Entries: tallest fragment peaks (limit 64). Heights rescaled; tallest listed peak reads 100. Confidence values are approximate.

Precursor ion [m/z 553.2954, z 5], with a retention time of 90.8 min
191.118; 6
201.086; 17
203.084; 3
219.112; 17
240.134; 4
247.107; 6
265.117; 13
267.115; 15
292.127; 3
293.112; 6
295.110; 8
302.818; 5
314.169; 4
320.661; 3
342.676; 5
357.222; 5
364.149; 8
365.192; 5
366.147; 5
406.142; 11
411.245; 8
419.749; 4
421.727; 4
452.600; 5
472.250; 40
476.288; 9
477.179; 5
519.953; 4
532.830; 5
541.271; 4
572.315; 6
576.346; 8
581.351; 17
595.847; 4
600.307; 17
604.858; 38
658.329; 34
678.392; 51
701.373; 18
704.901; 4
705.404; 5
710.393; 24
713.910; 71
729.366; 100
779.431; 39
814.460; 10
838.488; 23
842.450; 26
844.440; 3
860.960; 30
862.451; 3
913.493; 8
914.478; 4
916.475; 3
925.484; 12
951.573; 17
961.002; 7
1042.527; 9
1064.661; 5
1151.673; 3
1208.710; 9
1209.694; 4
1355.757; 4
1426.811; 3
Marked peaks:
411.245 → y3+ +HVR
581.351 → y5+ +GI
710.393 → y6+ +E
838.488 → y7+ +K
419.749 → y7++
951.573 → y8+ +L
476.288 → y8++
1064.661 → y9+ +L
532.830 → y9++
576.346 → y10++ +S
1208.710 → y11+ +G
604.858 → y11++
678.392 → y12++ +F
452.600 → y12+++
1426.811 → y13+ +A
713.910 → y13++
779.431 → y14++ +M
519.953 → y14+++
860.960 → y15++ +Y
925.484 → y16++ +E
961.002 → y17++ +A
357.222 → b3+ +RTV
472.250 → b4+ +D
658.329 → b5+ +W
729.366 → b6+ +A
842.450 → b7+ +L
421.727 → b7++
913.493 → b8+ +A
1042.527 → b9+ +E
595.847 → y11-H2O++
704.901 → y13-H2O++
705.404 → y13-NH3++
916.475 → y16-H2O++
320.661 → b5-H2O++
701.373 → a6+
814.460 → a7+
191.118 → int AF-CO
201.086 → int AE
203.084 → int MA
219.112 → int AF
265.117 → int EY-CO
267.115 → int YM-CO
292.127 → int FGS
293.112 → int EY
295.110 → int YM
314.169 → int LAE
364.149 → int AEY
366.147 → int YMA
Proposed sequence: RTVDWALAEYMAFGSLLKEGIHVR
P(correct): 99%
Modified residues: none | Chemical formula: C126H196N34O34S | Explained intensity: 89% | Bonds covered: 18 of 23 | Precursor neutral mass: 2761.441 Da | Order taken from the database: R1-V3, G20-I21, H22-R24

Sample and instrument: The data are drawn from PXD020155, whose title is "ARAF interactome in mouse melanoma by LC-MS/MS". The biological source of the sample is Mus musculus. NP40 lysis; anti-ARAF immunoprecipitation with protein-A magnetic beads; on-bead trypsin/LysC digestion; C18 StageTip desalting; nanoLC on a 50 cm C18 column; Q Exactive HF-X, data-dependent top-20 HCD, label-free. The sample: strain: NRAS-mutated mouse melanoma cells; material: cultured melanoma cells; medium: HAM F-12 with 10% fetal bovine serum; extract: anti-ARAF immunoprecipitation, on-bead tryptic digest. The enzyme used for digestion was trypsin. Data were collected with HCD fragmentation on Q Exactive HF-X.